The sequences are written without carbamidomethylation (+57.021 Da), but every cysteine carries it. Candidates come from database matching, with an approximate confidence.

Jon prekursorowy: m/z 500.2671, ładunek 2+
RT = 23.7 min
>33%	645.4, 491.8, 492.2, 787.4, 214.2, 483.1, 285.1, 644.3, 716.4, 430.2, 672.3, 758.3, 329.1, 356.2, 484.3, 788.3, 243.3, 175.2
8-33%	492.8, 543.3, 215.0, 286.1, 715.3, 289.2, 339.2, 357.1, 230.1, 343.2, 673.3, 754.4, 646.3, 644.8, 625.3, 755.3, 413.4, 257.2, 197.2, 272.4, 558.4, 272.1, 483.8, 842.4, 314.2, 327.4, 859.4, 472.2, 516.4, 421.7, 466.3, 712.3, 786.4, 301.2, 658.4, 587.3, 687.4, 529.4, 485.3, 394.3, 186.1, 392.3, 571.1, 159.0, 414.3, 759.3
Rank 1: VNAAGANLNR (confident, 99%)
Molecular formula: C40H70N16O14 | Matched intensity: 29% | Taxon: Prymnesium parvum
What each peak is: 175.2 -> y1, 186.1 -> a2, 197.2 -> b2-NH3, 214.2 -> b2, 257.2 -> a3, 285.1 -> b3, 289.2 -> y2, 339.2 -> b4-NH3, 356.2 -> b4, 466.3 -> b6-H2O, 492.2 -> prec-NH3++, 516.4 -> y4, 587.3 -> y5, 644.3 -> y6, 715.3 -> y7, 786.4 -> y8

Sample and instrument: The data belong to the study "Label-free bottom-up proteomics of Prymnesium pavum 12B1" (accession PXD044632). The sample material stems from Prymnesium parvum. Sample details: strain: 12B1; material: lyophilized cell pellet; extract: tryptic peptides (urea/SDS lysate). Proteins were cut into peptides with trypsin. Note that the data were acquired on Orbitrap Fusion with CID fragmentation. Fragment masses are of low resolution, good to about 0.5 m/z.